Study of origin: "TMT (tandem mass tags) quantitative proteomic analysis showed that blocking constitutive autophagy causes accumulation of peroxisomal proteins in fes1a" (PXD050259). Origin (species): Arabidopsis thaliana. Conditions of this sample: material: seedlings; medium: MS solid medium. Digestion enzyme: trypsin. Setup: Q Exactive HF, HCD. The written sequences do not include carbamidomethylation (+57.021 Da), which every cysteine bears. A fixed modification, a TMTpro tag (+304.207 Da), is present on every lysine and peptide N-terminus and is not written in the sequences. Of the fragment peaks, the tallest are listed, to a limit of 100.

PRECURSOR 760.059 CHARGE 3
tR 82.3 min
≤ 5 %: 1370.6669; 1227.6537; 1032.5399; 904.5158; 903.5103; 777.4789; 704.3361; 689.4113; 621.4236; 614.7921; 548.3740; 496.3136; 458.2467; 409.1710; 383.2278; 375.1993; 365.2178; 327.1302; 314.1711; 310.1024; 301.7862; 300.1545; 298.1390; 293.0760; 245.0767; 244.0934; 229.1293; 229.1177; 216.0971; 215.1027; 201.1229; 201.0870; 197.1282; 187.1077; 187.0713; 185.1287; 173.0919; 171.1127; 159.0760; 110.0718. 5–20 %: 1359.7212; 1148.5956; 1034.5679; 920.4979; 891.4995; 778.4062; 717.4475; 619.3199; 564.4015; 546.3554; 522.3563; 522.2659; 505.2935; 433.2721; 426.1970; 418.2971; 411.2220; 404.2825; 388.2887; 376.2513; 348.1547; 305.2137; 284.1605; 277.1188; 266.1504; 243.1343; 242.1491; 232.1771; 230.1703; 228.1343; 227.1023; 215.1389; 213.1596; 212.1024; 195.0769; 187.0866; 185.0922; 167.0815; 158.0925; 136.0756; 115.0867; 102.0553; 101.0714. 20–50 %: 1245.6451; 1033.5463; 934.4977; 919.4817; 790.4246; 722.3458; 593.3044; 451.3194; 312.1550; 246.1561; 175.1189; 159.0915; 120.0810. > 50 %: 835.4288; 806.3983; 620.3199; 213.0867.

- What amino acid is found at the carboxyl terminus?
  Arginine, i.e. R.

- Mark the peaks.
  immonium E	102.0553
immonium F	120.0810
y1-NH3	158.0925
immonium W	159.0915
internal EA-CO	173.0919
y1	175.1189
internal PD-CO	185.0922
internal DV-CO	187.1077
internal EA	201.0870
internal NP	212.1024
internal PD	213.0867
internal VL	213.1596
internal DV	215.1027
internal LE-CO	215.1389
internal LN	228.1343
y2-NH3	229.1293
internal LE	243.1343
internal ED	245.0767
y2	246.1561
internal FE	277.1188
cleaved tag	305.2137
internal PDV	312.1550
internal DVV	314.1711
internal NPD	327.1302
internal EAF	348.1547
y3	375.1993
b1	376.2513
internal PDVV	411.2220
internal NPDV	426.1970
b2	505.2935
y4	522.2659
y5	593.3044
b3	620.3199
y6-H2O	704.3361
y6	722.3458
a4	778.4062
b4	806.3983
y7	835.4288
b5	919.4817
y8	934.4977
y10	1148.5956
y11	1245.6451

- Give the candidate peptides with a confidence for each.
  {"AEDWLNPDVVLEAFEAR": "almost certain, 99%"}

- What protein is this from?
  Peroxisomal acyl-coenzyme A oxidase 1 (ACX1, O65202), residues 474 to 490 (not unique: other genes encoding it, 4).

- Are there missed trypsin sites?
  Count: 0.

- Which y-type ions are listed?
  y1, y2, y3, y4, y5, y6, y7, y8, y10 and y11.